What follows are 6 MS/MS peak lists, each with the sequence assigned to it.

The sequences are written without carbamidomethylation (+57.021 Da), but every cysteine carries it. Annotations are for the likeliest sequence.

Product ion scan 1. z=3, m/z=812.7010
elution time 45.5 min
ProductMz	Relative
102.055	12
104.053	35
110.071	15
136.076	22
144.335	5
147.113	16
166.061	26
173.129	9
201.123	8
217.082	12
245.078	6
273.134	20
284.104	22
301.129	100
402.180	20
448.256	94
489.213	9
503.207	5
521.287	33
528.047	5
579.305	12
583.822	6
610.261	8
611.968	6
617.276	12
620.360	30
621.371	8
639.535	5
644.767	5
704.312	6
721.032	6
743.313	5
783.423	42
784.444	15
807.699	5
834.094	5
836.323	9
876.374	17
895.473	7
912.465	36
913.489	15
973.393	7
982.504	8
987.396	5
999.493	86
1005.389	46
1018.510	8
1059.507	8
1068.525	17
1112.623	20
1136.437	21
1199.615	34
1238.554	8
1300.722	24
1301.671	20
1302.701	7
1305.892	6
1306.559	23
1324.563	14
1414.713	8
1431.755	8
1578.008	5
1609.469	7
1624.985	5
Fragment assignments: 147.113 is y(1); 521.287 is y(4); 620.360 is y(5); 783.423 is y(6); 912.465 is y(7); 999.493 is y(8); 1199.615 is y(10); 301.129 is b(2); 402.180 is b(3); 489.213 is b(4); 617.276 is b(5); 704.312 is b(6); 1005.389 is b(9); 503.207 is b(9)^2; 1136.437 is b(10); 743.313 is b(7)-H2O; 987.396 is b(9)-H2O; 273.134 is a(2); 173.129 is int. SL-CO; 201.123 is int. SL; 217.082 is int. SE; 245.078 is int. DE; 102.055 is Imm-E; 104.053 is Imm-M; 110.071 is Imm-H; 136.076 is Imm-Y
Match: YHTSQSGDEMTSLSEYVSRMK
Confidence: 0.99
PTMs: none
Precursor error: +3.2 ppm
Organism: Homo sapiens

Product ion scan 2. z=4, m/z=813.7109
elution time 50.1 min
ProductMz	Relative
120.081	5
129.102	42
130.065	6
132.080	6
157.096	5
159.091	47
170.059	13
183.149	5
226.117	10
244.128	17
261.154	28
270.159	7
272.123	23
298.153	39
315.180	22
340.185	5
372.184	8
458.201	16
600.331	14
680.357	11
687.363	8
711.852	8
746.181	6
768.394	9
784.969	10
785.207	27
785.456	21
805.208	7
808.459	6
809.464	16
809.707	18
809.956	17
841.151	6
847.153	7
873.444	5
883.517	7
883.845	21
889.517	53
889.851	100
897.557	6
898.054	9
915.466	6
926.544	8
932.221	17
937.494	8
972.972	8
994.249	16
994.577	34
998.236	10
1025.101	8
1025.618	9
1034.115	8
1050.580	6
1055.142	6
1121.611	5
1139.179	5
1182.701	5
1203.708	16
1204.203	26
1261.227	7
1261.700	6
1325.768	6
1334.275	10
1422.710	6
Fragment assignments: 261.154 is y(2); 600.331 is y(5); 687.363 is y(6); 873.444 is y(7); 889.517 is y(23)^3; 932.221 is y(24)^3; 994.249 is y(25)^3; 272.123 is b(3); 458.201 is b(4); 129.102 is y(1)-H2O; 372.184 is y(3)-H2O; 994.577 is b(18)-NH3^2; 244.128 is a(3); 340.185 is int. PLE; 120.081 is Imm-F; 159.091 is Imm-W; 889.851 is y(23)^3 isotope
Match: DGVWKPTLVILRINRAATFVKWSPLENK
Confidence: 0.90
PTMs: none
Precursor error: -6.1 ppm
Organism: Homo sapiens

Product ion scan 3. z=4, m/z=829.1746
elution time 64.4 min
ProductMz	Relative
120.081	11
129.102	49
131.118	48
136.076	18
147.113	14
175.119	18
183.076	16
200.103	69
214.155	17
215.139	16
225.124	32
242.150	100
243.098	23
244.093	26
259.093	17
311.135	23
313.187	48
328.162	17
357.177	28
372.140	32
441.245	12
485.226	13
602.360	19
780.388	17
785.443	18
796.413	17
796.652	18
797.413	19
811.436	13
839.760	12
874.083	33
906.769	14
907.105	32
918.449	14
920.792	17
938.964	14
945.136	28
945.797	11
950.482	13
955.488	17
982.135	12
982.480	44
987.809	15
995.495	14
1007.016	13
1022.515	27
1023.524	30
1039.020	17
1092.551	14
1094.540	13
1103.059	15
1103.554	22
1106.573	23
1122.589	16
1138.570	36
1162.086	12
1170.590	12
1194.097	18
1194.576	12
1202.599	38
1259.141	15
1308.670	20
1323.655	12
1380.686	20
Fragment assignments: 147.113 is y(1); 955.488 is y(7); 1092.551 is y(8); 938.964 is y(15)^2; 982.480 is y(16)^2; 1039.020 is y(17)^2; 1103.059 is y(18)^2; 1138.570 is y(19)^2; 1202.599 is y(20)^2; 1259.141 is y(21)^2; 839.760 is y(21)^3; 1323.655 is y(22)^2; 1380.686 is y(23)^2; 920.792 is y(23)^3; 242.150 is b(2); 313.187 is b(3); 441.245 is b(4); 797.413 is b(7); 129.102 is y(1)-H2O; 950.482 is y(16)-CH4SO^2; 1094.540 is y(18)-NH3^2; 1106.573 is y(19)-CH4SO^2; 1194.097 is y(20)-NH3^2; 225.124 is b(2)-NH3; 780.388 is b(7)-NH3; 214.155 is a(2); 200.103 is int. QA; 244.093 is int. NE; 328.162 is int. QAQ; 357.177 is int. LNE; 136.076 is Imm-Y; 1103.554 is y(18)^2 isotope
Match: LQAQLNELQAQLSQKEQAAEHYKLQM[+15.9949]EK
Confidence: 0.99
PTMs: oxidation on M26
Precursor error: -2.4 ppm
Organism: Homo sapiens

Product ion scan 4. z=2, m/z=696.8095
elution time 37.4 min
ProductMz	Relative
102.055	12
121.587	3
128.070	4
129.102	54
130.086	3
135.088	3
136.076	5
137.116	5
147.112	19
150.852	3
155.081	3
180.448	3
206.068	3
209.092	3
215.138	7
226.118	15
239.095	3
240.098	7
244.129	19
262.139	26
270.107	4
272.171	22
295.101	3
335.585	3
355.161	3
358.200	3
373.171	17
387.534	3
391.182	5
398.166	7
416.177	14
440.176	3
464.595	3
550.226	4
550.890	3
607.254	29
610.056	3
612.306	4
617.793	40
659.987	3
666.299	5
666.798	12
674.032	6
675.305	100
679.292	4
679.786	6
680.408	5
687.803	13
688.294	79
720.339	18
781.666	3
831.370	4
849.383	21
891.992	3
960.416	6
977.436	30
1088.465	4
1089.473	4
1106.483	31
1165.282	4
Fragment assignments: 147.112 is y(1); 262.139 is y(2); 391.182 is y(3); 607.254 is y(5); 720.339 is y(6); 849.383 is y(7); 977.436 is y(8); 1106.483 is y(9); 617.793 is y(10)^2; 416.177 is b(3); 129.102 is y(1)-H2O; 130.086 is y(1)-NH3; 244.129 is y(2)-H2O; 373.171 is y(3)-H2O; 831.370 is y(7)-H2O; 960.416 is y(8)-NH3; 1088.465 is y(9)-H2O; 270.107 is b(2)-NH3; 398.166 is b(3)-H2O; 687.803 is precursor-H2O^2; 688.294 is precursor-NH3^2; 102.055 is Imm-E; 1089.473 is y(9)-H2O isotope
Match: [+43.0058]-DKEQELSEEDK
Confidence: 0.99
PTMs: carbamylation on the N-terminus
Precursor error: -0.6 ppm
Organism: Homo sapiens

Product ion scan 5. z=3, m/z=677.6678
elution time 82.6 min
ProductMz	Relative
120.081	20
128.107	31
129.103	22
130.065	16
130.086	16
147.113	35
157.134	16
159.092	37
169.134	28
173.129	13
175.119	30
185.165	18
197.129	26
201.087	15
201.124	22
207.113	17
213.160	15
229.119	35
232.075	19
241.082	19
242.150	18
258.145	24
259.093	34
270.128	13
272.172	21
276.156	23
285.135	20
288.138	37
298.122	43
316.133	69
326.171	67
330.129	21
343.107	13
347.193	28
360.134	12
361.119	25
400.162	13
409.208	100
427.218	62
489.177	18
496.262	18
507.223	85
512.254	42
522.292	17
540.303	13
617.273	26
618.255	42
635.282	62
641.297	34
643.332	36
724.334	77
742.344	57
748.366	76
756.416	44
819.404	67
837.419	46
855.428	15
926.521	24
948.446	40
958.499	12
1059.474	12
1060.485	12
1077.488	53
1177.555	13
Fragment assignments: 147.113 is y(1); 276.156 is y(2); 347.193 is y(3); 507.223 is y(4); 635.282 is y(5); 748.366 is y(6); 819.404 is y(7); 948.446 is y(8); 1077.488 is y(9); 316.133 is b(2); 512.254 is b(4); 641.297 is b(5); 742.344 is b(6); 855.428 is b(7); 129.103 is y(1)-H2O; 130.086 is y(1)-NH3; 258.145 is y(2)-H2O; 617.273 is y(5)-H2O; 618.255 is y(5)-NH3; 1059.474 is y(9)-H2O; 298.122 is b(2)-H2O; 724.334 is b(6)-H2O; 837.419 is b(7)-H2O; 128.107 is a(1); 288.138 is a(2); 169.134 is int. PV-CO; 185.165 is int. LV-CO; 197.129 is int. PV; 201.087 is int. EA; 201.124 is int. VE-CO; 213.160 is int. LV; 229.119 is int. VE; 232.075 is int. CA; 241.082 is int. EE-H2O; 242.150 is int. IQ; 259.093 is int. EE; 326.171 is int. PVE; 330.129 is int. EEA; 343.107 is int. CAE-H2O; 360.134 is int. QCA; 361.119 is int. CAE; 427.218 is int. PVET; 489.177 is int. QCAE; 540.303 is int. PVETL; 1060.485 is y(9)-H2O isotope
Match: [+42.0106]-ICPVETLVEEAIQCAEK
Confidence: 0.99
PTMs: acetylation on the N-terminus
Precursor error: +5.7 ppm
Organism: Homo sapiens

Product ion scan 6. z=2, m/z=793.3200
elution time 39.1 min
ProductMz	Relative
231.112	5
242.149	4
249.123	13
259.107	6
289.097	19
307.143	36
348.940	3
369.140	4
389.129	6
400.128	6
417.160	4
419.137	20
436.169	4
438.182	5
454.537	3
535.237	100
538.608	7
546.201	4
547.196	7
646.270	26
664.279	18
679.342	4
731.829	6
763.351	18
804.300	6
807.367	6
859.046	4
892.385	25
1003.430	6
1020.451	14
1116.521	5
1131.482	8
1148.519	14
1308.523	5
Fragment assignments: 307.143 is y(2); 438.182 is y(3); 535.237 is y(4); 664.279 is y(5); 763.351 is y(6); 892.385 is y(7); 1020.451 is y(8); 1148.519 is y(9); 1308.523 is y(10); 646.270 is y(5)-H2O; 1003.430 is y(8)-NH3; 1131.482 is y(9)-NH3; 259.107 is b(2)-H2O; 419.137 is b(3)-H2O; 547.196 is b(4)-H2O; 804.300 is b(6)-H2O; 249.123 is a(2); 289.097 is int. CQ; 389.129 is int. PMC; 546.201 is int. CQQE
Match: EFCQQEVEPMCK at M+1
Confidence: 0.90
PTMs: only the fixed ones
Organism: Homo sapiens

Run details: Sample origin: Homo sapiens. Cleaved with trypsin. Fragmentation type: HCD.